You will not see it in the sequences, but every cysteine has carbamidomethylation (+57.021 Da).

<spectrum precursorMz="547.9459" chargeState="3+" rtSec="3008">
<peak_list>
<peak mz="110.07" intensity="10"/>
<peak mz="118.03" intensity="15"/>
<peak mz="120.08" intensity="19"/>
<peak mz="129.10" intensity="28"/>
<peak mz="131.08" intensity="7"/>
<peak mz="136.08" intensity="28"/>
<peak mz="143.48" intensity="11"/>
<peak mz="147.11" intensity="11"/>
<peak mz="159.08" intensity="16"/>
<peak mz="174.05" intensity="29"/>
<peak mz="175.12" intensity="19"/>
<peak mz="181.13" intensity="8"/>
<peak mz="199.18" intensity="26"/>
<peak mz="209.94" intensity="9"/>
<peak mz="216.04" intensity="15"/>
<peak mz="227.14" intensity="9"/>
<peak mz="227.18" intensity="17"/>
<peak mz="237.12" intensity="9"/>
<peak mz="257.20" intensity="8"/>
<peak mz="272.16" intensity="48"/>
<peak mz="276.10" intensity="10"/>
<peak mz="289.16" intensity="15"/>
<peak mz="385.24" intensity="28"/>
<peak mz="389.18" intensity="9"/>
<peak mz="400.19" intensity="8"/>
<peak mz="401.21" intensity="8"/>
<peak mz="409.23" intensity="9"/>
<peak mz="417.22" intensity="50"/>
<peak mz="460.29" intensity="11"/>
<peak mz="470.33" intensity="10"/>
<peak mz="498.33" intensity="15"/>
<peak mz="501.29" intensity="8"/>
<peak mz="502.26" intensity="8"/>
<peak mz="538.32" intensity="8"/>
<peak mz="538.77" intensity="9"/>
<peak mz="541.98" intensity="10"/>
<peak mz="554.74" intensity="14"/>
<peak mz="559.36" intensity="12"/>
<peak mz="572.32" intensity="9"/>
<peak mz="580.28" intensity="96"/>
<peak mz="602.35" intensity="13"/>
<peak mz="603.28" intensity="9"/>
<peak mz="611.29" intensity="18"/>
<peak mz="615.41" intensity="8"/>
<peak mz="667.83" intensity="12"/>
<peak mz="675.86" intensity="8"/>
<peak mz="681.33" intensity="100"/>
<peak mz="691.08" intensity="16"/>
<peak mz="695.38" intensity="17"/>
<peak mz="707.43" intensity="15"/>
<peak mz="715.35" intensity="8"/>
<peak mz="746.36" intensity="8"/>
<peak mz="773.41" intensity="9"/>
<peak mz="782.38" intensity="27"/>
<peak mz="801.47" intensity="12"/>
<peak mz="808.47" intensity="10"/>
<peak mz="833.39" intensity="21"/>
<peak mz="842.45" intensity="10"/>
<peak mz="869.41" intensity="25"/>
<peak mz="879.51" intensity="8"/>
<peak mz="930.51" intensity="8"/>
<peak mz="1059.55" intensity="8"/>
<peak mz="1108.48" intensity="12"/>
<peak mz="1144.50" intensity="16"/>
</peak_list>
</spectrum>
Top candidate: TGILLGW(diox)STTYQNR, probability 90%
Precursor error: +0.0 ppm; Cleavages seen: 11 of 13; Protein's organism: Caenorhabditis elegans; Neutral mass: 1640.816 Da; Order not fixed by the main ion series: T1-G2, G6-W7
Fragment ions:
- 131.08: a2
- 136.08: imm(Y)
- 159.08: b2
- 175.12: y1
- 199.18: internal IL-CO
- 227.18: internal IL
- 272.16: b3
- 276.10: internal GW(diox)
- 289.16: y2
- 385.24: b4
- 389.18: internal LGW(diox)
- 400.19: y3-NH3
- 417.22: y3
- 470.33: a5
- 498.33: b5
- 502.26: internal LLGW(diox)
- 580.28: y4
- 681.33: y5
- 773.41: b7
- 782.38: y6
- 842.45: b8-H2O
- 869.41: y7
- 1144.50: y9

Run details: The sample was prepared from Caenorhabditis elegans. Experimental condition: treatment: BS3 cross-linking; dose: 0.5 mM BS3; extract: in-gel trypsin digest of cross-linked bands. The enzyme used for digestion was trypsin. Instrument | Orbitrap Ascend.